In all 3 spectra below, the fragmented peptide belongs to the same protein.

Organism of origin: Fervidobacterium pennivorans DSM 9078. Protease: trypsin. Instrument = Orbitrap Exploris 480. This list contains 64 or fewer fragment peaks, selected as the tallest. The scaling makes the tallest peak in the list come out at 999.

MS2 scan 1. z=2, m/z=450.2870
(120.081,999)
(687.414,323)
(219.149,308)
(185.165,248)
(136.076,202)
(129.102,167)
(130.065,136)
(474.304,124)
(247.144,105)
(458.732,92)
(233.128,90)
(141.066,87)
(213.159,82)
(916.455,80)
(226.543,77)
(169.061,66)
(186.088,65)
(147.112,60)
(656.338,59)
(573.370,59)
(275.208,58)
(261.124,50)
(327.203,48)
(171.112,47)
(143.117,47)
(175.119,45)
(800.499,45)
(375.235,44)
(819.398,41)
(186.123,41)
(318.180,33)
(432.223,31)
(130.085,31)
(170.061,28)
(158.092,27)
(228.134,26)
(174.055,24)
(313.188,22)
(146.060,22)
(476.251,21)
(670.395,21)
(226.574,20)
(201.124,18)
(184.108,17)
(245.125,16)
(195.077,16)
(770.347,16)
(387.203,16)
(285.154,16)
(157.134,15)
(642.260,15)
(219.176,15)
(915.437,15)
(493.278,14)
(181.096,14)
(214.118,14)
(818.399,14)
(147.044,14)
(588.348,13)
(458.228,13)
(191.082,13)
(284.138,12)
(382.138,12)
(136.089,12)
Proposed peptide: VLNVVLSR
Confidence: 99%
Could also be: n/a
Assigned peaks:
(120.081,999) "none"
(687.414,323) "y6"
(219.149,308) "none"
(185.165,248) "a2"
(136.076,202) "none"
(129.102,167) "none"
(130.065,136) "none"
(474.304,124) "y4"
(247.144,105) "none"
(458.732,92) "none"
(233.128,90) "none"
(141.066,87) "none"
(213.159,82) "b2"
(916.455,80) "none"
(226.543,77) "none"
(169.061,66) "none"
(186.088,65) "none"
(147.112,60) "none"
(656.338,59) "none"
(573.370,59) "y5"
(275.208,58) "none"
(261.124,50) "none"
(327.203,48) "b3"
(171.112,47) "none"
(143.117,47) "none"
(175.119,45) "y1"
(800.499,45) "y7"
(375.235,44) "y3"
(819.398,41) "none"
(186.123,41) "none"
(318.180,33) "none"
(432.223,31) "none"
(130.085,31) "none"
(170.061,28) "none"
(158.092,27) "y1-NH3"
(228.134,26) "none"
(174.055,24) "none"
(313.188,22) "internal NVV"
(146.060,22) "none"
(476.251,21) "none"
(670.395,21) "y6-NH3"
(226.574,20) "none"
(201.124,18) "none"
(184.108,17) "none"
(245.125,16) "y2-NH3"
(195.077,16) "none"
(770.347,16) "none"
(387.203,16) "none"
(285.154,16) "none"
(157.134,15) "none"
(642.260,15) "none"
(219.176,15) "none"
(915.437,15) "none"
(493.278,14) "none"
(181.096,14) "none"
(214.118,14) "none"
(818.399,14) "none"
(147.044,14) "none"
(588.348,13) "none"
(458.228,13) "none"
(191.082,13) "none"
(284.138,12) "none"
(382.138,12) "none"
(136.089,12) "none"

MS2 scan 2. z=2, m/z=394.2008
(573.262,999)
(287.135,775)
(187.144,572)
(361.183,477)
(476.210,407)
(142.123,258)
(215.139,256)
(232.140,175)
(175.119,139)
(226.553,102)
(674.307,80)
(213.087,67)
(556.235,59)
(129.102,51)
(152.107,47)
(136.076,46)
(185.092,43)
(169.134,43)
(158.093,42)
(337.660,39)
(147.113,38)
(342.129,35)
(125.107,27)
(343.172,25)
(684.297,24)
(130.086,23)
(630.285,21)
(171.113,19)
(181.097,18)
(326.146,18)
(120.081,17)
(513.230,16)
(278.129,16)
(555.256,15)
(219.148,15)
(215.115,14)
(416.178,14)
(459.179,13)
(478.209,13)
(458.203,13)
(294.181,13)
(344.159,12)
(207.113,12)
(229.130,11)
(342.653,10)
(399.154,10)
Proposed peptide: ITPDEGR
Confidence: 99%
Could also be: n/a
Assigned peaks:
(573.262,999) "y5"
(287.135,775) "y5^2"
(187.144,572) "a2"
(361.183,477) "y3"
(476.210,407) "y4"
(142.123,258) "none"
(215.139,256) "b2"
(232.140,175) "y2"
(175.119,139) "y1"
(226.553,102) "none"
(674.307,80) "y6"
(213.087,67) "internal PD"
(556.235,59) "y5-NH3"
(129.102,51) "none"
(152.107,47) "none"
(136.076,46) "none"
(185.092,43) "internal PD-CO"
(169.134,43) "none"
(158.093,42) "y1-NH3"
(337.660,39) "y6^2"
(147.113,38) "none"
(342.129,35) "internal PDE"
(125.107,27) "none"
(343.172,25) "y3-H2O"
(684.297,24) "none"
(130.086,23) "none"
(630.285,21) "none"
(171.113,19) "none"
(181.097,18) "none"
(326.146,18) "none"
(120.081,17) "none"
(513.230,16) "none"
(278.129,16) "y5-H2O^2"
(555.256,15) "y5-H2O"
(219.148,15) "none"
(215.115,14) "y2-NH3"
(416.178,14) "none"
(459.179,13) "y4-NH3"
(478.209,13) "none"
(458.203,13) "y4-H2O"
(294.181,13) "b3-H2O"
(344.159,12) "y3-NH3"
(207.113,12) "none"
(229.130,11) "none"
(342.653,10) "none"
(399.154,10) "internal PDEG"

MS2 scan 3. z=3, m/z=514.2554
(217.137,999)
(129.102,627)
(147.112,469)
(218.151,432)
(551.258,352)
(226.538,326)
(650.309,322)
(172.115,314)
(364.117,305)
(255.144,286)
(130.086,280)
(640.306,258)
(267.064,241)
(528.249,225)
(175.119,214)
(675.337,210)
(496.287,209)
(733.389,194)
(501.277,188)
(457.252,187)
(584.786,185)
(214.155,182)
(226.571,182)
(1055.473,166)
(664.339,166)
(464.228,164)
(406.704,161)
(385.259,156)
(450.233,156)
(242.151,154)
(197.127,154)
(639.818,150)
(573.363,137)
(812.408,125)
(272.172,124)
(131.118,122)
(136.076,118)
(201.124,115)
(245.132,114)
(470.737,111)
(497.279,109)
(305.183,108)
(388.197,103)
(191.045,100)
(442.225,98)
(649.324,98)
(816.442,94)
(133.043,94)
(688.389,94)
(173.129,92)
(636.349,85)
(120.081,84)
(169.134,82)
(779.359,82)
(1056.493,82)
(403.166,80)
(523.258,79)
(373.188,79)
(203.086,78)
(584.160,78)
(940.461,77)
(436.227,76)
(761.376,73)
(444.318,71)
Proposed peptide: MLQIDGAHNANASAK
Confidence: 99%
Could also be: n/a
Assigned peaks:
(217.137,999) "a2"
(129.102,627) "y1-H2O"
(147.112,469) "y1"
(218.151,432) "y2"
(551.258,352) "none"
(226.538,326) "none"
(650.309,322) "none"
(172.115,314) "none"
(364.117,305) "none"
(255.144,286) "none"
(130.086,280) "y1-NH3"
(640.306,258) "b6-H2O"
(267.064,241) "none"
(528.249,225) "y11^2"
(175.119,214) "none"
(675.337,210) "y7"
(496.287,209) "none"
(733.389,194) "none"
(501.277,188) "none"
(457.252,187) "none"
(584.786,185) "y12^2"
(214.155,182) "none"
(226.571,182) "none"
(1055.473,166) "y11"
(664.339,166) "none"
(464.228,164) "none"
(406.704,161) "y8^2"
(385.259,156) "none"
(450.233,156) "none"
(242.151,154) "none"
(197.127,154) "none"
(639.818,150) "y13-H2O^2"
(573.363,137) "none"
(812.408,125) "y8"
(272.172,124) "none"
(131.118,122) "none"
(136.076,118) "none"
(201.124,115) "y2-NH3"
(245.132,114) "b2"
(470.737,111) "y10^2"
(497.279,109) "none"
(305.183,108) "y3"
(388.197,103) "none"
(191.045,100) "none"
(442.225,98) "y9^2"
(649.324,98) "none"
(816.442,94) "none"
(133.043,94) "none"
(688.389,94) "none"
(173.129,92) "none"
(636.349,85) "none"
(120.081,84) "none"
(169.134,82) "none"
(779.359,82) "none"
(1056.493,82) "none"
(403.166,80) "none"
(523.258,79) "none"
(373.188,79) "b3"
(203.086,78) "none"
(584.160,78) "none"
(940.461,77) "y10"
(436.227,76) "none"
(761.376,73) "none"
(444.318,71) "none"

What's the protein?
Cobalamin binding protein (Ferpe_1994, H9UEU9).

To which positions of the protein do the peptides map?
MLQIDGAHNANASAK (213-227), VLNVVLSR (312-319), ITPDEGR (329-335).

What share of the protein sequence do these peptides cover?
Of the 732 residues in the protein, the peptides cover 30, or 4%.